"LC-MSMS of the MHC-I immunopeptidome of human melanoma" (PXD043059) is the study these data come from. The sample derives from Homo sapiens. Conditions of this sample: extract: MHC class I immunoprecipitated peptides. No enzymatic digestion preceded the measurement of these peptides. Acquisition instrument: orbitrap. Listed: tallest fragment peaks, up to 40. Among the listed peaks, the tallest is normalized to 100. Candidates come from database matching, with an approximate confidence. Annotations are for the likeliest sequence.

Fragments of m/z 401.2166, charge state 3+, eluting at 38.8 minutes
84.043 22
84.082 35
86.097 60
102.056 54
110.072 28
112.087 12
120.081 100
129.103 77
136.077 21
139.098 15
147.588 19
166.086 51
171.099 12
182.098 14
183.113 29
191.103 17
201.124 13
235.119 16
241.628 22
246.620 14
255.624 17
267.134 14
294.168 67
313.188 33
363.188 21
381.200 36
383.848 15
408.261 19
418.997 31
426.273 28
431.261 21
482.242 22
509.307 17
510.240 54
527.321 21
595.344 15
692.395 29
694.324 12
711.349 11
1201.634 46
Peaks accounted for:
166.09  y1
267.13  y2
595.34  y5
692.40  y6
294.17  b2
147.59  b2^2+
381.20  b3
191.10  b3^2+
510.24  b4
255.62  b4^2+
694.32  b6
363.19  b3-H2O
182.10  b3-H2O^2+
246.62  b4-H2O^2+
1201.63  parent
313.19  int. PSK
426.27  int. PSKL
527.32  int. PSKLT
84.08  imm(K-NH3)
86.10  imm(L/I)
102.06  imm(E)
110.07  imm(H)
112.09  imm(R-NH3)
120.08  imm(F)
Hits:
* RHSEPSKLTF	near certain, 99%
Mods: none | Bond coverage: 7 of 9 | Taxon: Homo sapiens | Residues the ladder does not order: R1-H2, K7-L8